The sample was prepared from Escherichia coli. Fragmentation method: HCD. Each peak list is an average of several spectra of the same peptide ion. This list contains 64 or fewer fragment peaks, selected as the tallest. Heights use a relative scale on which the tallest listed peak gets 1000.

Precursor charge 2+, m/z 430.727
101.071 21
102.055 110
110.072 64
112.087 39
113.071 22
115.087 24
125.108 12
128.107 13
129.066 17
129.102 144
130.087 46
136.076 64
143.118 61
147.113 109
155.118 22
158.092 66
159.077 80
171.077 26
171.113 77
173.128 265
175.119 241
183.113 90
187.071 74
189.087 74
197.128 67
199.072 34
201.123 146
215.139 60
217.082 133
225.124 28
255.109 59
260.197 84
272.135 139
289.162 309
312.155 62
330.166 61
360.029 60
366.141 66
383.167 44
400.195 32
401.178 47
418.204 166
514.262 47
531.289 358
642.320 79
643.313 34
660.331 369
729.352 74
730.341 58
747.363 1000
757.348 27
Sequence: LSEIENR - 0.85; else ISELENR - 0.15
PTMs: none
Monoisotopic mass: 859.4399 Da
Explained intensity: 75%
Bond coverage: 6 of 6
Order not fixed by the main ion series: none
Matched peaks, assuming the first:
| m/z | ion |
|---|---|
| 175.119 | y1 +R |
| 289.162 | y2 +N |
| 418.204 | y3 +E |
| 531.289 | y4 +I |
| 660.331 | y5 +E |
| 747.363 | y6 +S |
| 201.123 | b2 +LS |
| 330.166 | b3 +E |
| 158.092 | y1-NH3 |
| 272.135 | y2-NH3 |
| 400.195 | y3-H2O |
| 401.178 | y3-NH3 |
| 514.262 | y4-NH3 |
| 642.320 | y5-H2O |
| 729.352 | y6-H2O |
| 730.341 | y6-NH3 |
| 183.113 | b2-H2O |
| 312.155 | b3-H2O |
| 173.128 | a2 |
| 189.087 | SE-CO internal |
| 199.072 | SE-H2O internal |
| 217.082 | SE internal |
| 102.055 | Imm-E |
| 112.087 | Imm-R-NH3 |
| 643.313 | y5-H2O M+1 |